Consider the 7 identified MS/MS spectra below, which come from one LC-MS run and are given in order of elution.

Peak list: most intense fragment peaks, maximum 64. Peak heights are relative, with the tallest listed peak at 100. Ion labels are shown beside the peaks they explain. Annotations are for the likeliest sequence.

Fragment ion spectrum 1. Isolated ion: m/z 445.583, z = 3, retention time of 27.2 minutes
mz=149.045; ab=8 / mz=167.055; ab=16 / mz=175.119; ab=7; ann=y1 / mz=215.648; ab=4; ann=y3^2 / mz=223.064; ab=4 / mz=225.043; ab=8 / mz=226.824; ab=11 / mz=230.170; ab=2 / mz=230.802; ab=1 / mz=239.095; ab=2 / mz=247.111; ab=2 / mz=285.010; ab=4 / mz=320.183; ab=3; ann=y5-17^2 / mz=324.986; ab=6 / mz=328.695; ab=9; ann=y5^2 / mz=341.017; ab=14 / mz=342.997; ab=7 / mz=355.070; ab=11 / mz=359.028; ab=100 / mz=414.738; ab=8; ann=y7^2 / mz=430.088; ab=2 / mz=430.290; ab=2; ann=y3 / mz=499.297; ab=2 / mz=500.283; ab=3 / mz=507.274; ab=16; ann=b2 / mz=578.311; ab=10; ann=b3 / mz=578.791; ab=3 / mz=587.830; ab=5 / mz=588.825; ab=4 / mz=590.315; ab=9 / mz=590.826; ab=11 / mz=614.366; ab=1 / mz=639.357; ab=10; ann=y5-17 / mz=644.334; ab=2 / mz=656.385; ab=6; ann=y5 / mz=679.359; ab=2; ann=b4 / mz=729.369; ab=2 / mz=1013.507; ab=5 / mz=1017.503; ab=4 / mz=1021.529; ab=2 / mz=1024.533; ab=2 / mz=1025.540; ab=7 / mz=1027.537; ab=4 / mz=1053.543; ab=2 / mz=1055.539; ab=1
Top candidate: [TMTpro]-SDATPEVRR
Probability: 0.98
Next best: none
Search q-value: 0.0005

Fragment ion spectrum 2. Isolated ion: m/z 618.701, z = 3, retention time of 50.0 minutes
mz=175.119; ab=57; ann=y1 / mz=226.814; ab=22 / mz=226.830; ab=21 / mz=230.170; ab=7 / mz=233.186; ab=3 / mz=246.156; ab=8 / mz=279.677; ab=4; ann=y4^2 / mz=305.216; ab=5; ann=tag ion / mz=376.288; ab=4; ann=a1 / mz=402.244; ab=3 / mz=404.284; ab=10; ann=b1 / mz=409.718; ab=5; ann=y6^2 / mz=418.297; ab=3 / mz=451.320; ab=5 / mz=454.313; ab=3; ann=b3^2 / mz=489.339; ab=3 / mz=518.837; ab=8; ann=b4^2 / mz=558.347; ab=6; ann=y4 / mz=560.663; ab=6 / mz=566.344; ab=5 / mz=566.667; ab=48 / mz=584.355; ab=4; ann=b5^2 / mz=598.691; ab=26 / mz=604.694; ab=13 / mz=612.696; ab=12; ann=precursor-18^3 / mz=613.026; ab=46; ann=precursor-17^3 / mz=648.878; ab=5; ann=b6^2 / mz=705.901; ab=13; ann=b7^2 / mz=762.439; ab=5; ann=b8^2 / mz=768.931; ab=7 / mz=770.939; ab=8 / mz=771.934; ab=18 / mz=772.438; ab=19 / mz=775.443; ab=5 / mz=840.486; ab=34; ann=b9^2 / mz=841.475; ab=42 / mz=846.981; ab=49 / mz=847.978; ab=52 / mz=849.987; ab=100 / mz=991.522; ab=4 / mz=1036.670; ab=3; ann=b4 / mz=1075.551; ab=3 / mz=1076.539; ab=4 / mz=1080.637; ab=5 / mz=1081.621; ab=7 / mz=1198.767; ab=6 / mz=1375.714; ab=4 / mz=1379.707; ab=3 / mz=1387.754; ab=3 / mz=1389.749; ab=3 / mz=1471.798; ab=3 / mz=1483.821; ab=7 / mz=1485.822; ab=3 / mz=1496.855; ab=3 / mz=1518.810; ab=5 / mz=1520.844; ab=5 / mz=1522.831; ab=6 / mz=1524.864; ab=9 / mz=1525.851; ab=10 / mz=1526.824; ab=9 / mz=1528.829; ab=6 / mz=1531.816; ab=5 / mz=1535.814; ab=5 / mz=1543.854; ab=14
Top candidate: [TMTpro]-VK[TMTpro]AEMENLRR
Probability: 0.99
Next best: none
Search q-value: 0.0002

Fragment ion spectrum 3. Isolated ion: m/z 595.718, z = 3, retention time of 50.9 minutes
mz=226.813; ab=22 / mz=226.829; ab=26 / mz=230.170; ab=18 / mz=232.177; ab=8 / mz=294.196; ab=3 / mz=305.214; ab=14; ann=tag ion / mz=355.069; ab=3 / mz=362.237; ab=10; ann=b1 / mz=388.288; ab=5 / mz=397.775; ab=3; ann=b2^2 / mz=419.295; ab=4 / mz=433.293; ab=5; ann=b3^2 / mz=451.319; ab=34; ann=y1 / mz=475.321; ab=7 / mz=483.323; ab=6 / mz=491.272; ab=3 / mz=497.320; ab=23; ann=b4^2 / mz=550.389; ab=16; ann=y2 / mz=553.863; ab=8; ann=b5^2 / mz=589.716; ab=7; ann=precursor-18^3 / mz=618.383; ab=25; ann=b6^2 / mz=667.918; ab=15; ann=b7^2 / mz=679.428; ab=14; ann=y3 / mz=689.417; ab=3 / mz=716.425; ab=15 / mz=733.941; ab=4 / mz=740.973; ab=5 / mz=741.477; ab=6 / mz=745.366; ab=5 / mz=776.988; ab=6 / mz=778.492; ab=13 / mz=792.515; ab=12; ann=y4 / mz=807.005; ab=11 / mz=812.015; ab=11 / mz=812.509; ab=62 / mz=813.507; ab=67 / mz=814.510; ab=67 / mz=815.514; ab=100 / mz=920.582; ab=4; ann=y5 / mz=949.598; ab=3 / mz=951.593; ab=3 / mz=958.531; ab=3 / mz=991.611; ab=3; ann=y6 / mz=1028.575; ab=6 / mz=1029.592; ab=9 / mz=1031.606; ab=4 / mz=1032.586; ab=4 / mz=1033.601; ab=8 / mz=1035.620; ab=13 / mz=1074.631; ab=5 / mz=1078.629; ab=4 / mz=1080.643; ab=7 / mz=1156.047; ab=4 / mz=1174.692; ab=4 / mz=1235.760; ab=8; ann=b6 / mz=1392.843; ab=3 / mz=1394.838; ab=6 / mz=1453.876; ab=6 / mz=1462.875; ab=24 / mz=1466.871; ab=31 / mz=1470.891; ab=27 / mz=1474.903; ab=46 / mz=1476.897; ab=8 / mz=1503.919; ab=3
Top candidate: [TMTpro]-GK[TMTpro]AQLEVK[TMTpro]
Probability: 0.99
Next best: none
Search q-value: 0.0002

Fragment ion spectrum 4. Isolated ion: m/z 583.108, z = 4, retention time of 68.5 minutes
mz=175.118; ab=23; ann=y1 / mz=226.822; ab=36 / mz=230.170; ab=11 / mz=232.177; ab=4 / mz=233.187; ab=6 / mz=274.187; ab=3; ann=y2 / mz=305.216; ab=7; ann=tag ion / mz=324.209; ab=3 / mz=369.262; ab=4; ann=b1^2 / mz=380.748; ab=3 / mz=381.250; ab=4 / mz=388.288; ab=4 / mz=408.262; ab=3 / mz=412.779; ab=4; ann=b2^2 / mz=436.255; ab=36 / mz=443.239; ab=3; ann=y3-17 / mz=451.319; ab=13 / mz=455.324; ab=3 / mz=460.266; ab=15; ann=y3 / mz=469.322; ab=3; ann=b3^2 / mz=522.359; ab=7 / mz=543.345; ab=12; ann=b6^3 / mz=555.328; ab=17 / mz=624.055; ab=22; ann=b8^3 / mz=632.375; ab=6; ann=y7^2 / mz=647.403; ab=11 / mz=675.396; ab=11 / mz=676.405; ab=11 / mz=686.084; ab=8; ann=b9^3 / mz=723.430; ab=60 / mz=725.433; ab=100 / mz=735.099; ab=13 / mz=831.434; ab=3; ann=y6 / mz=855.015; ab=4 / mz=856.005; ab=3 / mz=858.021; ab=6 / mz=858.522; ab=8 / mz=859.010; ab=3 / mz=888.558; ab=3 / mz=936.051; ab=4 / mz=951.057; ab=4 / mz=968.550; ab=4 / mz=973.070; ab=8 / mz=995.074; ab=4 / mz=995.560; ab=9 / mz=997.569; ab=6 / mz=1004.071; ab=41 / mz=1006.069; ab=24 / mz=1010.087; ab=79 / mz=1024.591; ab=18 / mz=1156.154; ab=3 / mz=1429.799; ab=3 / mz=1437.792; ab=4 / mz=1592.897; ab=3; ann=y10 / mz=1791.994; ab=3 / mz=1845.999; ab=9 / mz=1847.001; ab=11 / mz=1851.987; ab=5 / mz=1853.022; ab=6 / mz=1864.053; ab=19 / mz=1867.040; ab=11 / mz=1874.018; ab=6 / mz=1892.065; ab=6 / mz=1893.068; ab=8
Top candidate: [TMTpro]-K[TMTpro]SIEK[TMTpro]ELEWVR
Probability: 0.90
Next best: none
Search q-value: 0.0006

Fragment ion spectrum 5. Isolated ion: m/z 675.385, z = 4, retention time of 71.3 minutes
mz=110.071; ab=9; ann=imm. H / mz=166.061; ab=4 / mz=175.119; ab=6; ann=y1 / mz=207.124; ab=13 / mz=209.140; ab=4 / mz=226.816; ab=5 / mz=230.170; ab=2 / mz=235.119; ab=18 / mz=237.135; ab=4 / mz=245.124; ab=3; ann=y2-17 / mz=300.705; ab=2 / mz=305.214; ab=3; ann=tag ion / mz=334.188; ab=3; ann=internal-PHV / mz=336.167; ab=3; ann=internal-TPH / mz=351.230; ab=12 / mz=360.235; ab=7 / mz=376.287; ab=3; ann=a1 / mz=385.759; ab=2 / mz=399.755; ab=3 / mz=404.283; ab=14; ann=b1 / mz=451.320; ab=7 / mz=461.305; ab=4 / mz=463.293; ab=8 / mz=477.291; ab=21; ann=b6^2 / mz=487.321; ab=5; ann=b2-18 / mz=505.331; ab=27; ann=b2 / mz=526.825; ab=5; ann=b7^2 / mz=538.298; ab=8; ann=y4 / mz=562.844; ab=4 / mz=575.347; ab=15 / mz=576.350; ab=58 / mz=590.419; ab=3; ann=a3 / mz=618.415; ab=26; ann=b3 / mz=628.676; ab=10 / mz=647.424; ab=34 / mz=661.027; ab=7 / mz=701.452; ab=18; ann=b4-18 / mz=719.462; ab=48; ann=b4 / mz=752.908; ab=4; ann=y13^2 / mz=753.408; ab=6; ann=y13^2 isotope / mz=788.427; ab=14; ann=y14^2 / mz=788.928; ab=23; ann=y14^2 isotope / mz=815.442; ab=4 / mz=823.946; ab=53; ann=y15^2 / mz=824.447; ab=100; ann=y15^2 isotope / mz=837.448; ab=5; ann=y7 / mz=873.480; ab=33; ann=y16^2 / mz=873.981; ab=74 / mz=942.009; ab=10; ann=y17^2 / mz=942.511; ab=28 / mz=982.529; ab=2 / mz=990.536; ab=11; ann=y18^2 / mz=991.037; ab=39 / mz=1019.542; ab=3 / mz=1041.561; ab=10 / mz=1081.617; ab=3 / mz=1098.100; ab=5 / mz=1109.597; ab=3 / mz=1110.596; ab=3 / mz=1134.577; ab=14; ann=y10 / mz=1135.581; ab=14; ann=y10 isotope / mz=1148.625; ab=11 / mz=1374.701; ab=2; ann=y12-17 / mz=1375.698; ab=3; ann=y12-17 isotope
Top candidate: [TMTpro]-VTITPHVAAITRPAEAVEYISR
Probability: 0.99
Next best: none
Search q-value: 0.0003

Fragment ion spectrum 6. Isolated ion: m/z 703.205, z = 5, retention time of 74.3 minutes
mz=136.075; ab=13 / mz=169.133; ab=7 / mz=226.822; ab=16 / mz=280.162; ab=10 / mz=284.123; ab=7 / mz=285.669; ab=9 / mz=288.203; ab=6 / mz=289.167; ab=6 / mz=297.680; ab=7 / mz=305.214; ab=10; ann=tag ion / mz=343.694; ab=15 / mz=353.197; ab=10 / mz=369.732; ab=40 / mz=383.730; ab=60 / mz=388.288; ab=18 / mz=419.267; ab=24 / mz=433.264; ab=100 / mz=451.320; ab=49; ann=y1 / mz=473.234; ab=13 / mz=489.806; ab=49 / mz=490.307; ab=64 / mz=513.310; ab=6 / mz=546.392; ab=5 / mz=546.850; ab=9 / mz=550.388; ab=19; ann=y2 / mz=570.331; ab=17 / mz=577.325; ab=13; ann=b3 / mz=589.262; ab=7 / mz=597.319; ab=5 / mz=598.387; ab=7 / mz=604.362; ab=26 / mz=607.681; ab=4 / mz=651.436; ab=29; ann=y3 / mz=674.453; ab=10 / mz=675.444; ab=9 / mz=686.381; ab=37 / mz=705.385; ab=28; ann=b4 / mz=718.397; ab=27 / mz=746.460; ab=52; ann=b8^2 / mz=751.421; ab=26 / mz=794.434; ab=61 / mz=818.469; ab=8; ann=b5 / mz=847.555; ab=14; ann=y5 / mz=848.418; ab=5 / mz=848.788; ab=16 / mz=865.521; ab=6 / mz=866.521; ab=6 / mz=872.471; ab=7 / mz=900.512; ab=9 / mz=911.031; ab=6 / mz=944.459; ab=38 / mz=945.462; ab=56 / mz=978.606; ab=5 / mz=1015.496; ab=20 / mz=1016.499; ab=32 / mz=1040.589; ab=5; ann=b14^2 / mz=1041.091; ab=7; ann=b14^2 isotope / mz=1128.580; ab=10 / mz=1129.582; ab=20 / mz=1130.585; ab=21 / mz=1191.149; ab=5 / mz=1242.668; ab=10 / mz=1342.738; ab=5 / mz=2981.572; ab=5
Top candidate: [TMTpro]-GSQQLQLK[TMTpro]PGESAFIAANESPVTVK[TMTpro]
Probability: 0.90
Next best: none
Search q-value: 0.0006
Probably mixed in: [TMTpro]-HAGPVVLIAPDMQNALR, 3+, precursor 702.73. Ions: y2 288.203, b2 513.310, b3 570.331, b6 865.521, y8 944.459, b7 978.606, y9 1015.496, y10 1128.580

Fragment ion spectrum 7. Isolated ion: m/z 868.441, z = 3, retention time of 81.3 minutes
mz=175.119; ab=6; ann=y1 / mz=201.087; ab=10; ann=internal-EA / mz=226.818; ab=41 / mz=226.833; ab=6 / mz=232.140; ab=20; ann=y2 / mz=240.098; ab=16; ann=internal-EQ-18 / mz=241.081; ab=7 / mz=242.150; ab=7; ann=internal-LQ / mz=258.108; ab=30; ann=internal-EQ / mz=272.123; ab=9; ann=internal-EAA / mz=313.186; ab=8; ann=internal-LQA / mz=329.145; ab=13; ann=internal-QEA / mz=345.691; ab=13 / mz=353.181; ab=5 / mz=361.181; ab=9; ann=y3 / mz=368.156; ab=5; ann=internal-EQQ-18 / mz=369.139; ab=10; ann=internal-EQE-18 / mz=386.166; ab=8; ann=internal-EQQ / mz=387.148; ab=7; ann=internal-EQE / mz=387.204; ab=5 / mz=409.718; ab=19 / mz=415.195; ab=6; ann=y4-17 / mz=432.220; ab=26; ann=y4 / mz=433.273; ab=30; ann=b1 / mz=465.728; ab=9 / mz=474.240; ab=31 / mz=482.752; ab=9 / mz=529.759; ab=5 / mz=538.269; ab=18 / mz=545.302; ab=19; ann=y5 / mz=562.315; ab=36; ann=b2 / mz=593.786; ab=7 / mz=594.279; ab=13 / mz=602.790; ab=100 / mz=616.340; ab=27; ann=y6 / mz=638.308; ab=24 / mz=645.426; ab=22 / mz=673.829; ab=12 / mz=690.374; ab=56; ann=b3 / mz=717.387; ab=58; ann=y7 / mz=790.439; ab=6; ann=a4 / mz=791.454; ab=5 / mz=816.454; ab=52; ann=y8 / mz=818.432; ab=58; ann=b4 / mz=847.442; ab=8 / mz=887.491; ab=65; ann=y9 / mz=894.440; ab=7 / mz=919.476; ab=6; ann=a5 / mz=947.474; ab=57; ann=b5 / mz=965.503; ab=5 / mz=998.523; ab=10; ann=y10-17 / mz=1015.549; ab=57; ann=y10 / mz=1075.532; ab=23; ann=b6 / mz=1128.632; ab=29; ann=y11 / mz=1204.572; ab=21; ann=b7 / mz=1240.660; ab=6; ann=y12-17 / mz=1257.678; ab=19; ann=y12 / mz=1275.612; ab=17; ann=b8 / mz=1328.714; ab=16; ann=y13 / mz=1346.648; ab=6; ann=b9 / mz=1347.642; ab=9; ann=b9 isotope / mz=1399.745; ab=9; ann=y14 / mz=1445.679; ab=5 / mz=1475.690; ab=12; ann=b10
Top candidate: [TMTpro]-QEQQEQEAAELQAVTAIAEGR
Probability: 0.90
Next best: none
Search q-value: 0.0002

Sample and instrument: Digest: trypsin. The instrument was Orbitrap Fusion Lumos.